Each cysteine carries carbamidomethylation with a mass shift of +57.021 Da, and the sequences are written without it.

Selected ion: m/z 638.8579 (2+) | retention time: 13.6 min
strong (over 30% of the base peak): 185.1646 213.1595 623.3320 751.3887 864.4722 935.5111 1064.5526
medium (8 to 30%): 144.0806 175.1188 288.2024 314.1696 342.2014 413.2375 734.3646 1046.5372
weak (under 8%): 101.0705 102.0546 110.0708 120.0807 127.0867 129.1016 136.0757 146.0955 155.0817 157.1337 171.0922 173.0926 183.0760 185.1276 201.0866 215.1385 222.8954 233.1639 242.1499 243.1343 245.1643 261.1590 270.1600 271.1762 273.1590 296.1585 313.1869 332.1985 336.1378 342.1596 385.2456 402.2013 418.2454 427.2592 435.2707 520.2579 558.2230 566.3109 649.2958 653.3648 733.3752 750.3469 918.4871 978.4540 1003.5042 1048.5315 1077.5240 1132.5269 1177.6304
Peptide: VIEALQGMFIR - confident, 99%
Share of listed intensity explained: 89% | Bonds covered: 10 of 10 | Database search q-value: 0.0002 | Observed mass: 1275.701 Da | Order taken from the database: none
Marked peaks:
ion	m/z
imm Q	101.0705
imm E	102.0546
imm F	120.0807
int. AL-CO	157.1337
int. EA-CO	173.0926
y_1	175.1188
int. EA-H2O	183.0760
int. AL	185.1276
a_2	185.1646
int. EA	201.0866
b_2	213.1595
int. IE-CO	215.1385
int. FI-CO	233.1639
int. LQ	242.1499
int. IE	243.1343
int. FI	261.1590
y_2-NH3	271.1762
y_2	288.2024
int. IEA-H2O	296.1585
int. ALQ	313.1869
int. IEA	314.1696
int. GMF	336.1378
b_3	342.2014
a_4	385.2456
b_4	413.2375
y_3-NH3	418.2454
y_3	435.2707
y_4	566.3109
y_5	623.3320
y_6-NH3	734.3646
y_6	751.3887
y_7	864.4722
y_8-NH3	918.4871
y_8	935.5111
y_9-H2O	1046.5372
y_9	1064.5526
y_10	1177.6304

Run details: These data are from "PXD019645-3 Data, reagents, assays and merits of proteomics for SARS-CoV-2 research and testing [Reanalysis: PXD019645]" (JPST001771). Experimental condition: material: cells. Proteins were cut into peptides with trypsin. Acquired on Orbitrap Fusion Lumos.